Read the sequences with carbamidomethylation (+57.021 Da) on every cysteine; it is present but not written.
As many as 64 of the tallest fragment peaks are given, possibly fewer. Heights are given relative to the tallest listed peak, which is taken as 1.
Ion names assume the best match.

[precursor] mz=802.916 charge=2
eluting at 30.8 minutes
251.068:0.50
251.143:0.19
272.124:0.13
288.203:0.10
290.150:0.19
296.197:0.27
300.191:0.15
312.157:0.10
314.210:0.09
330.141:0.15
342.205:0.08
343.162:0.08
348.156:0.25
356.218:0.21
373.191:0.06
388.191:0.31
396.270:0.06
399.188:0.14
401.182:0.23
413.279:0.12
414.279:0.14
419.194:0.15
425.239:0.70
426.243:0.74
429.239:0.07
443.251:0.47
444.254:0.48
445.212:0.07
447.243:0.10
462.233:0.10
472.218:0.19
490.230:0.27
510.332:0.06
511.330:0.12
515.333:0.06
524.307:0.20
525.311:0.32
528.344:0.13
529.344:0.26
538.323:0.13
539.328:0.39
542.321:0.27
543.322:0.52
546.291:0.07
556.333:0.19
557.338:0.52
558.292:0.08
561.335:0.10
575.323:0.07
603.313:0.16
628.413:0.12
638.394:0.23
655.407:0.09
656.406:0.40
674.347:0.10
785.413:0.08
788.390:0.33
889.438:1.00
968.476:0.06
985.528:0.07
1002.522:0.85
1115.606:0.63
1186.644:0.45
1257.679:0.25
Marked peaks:
m/z 288.203: y2 +LR
m/z 546.291: y4 +EE
m/z 674.347: y5 +Q
m/z 788.390: y6 +N
m/z 889.438: y7 +T
m/z 1002.522: y8 +L
m/z 1115.606: y9 +L
m/z 1186.644: y10 +A
m/z 1257.679: y11 +A
m/z 348.156: b3 +EAF
m/z 419.194: b4 +A
m/z 490.230: b5 +A
m/z 603.313: b6 +L
m/z 401.182: b4-H2O
m/z 472.218: b5-H2O
m/z 462.233: a5
m/z 575.323: a6
m/z 290.150: AFA internal
Plausible peptides:
* EAFAALLTNQEELR (prob. 0.99)
Chemical formula: C70H113N19O24 | Theoretical neutral mass: 1603.8206 Da | Intensity explained: 35% | Taxon: Myxococcus xanthus | Observed mass: 1603.817 Da | Order not fixed by the main ion series: E1-F3, L13-R14

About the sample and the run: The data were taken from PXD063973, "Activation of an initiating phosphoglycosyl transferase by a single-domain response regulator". The sample derives from Myxococcus xanthus DK 1622. Recorded for this sample: strain: DK1622 background; material: cells. Cleavage enzyme: trypsin. The measurements used Orbitrap Exploris 480 as the mass spectrometer and HCD for fragmentation.